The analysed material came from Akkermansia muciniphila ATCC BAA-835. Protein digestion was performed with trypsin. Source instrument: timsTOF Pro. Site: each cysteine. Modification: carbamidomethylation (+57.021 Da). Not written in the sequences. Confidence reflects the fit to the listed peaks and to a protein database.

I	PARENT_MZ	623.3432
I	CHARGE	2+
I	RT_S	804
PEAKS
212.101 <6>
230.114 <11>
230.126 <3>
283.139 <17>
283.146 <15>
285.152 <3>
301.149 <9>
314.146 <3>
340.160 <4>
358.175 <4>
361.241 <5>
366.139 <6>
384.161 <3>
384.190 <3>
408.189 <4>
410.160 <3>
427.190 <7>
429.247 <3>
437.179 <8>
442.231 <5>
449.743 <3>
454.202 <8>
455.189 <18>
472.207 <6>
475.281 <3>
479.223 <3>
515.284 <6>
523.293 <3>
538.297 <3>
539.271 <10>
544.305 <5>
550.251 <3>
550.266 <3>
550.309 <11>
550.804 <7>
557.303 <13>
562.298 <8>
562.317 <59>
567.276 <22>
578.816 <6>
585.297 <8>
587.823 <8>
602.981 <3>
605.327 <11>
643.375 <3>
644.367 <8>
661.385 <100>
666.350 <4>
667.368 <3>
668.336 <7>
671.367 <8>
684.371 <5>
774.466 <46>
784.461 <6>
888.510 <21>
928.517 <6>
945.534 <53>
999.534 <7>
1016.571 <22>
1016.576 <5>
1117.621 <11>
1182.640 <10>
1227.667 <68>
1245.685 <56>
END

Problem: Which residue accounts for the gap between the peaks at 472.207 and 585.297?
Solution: The difference is 113.090, which corresponds to leucine or isoleucine (L/I), residue mass 113.084.

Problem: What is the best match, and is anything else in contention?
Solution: AGTAGNIVSNTIK
ID confidence: confident

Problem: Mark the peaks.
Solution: b3-H2O 212.101, b3 230.114, b4-H2O 283.139, int. GNI 285.152, b4 301.149, b5-H2O 340.160, b5 358.175, y3 361.241, b6-H2O 454.202, b6-NH3 455.189, b6 472.207, y4 475.281, y5-H2O 544.305, y11-H2O^2 550.309, y11-NH3^2 550.804, a7 557.303, y5 562.317, y12-H2O^2 578.816, b7 585.297, y12^2 587.823, y6-H2O 643.375, y6-NH3 644.367, y6 661.385, b8-H2O 666.350, b8 684.371, y7 774.466, y8 888.510, y9-NH3 928.517, y9 945.534, y10-NH3 999.534, y10 1016.571, y11 1117.621

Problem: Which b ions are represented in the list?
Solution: b3, b4, b5, b6, b7 and b8.

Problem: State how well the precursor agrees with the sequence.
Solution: Error in ppm: -0.5 (calculated m/z 623.3435).

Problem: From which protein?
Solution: Laccase domain-containing protein (Amuc_1498, B2UL47), residues 125 to 137.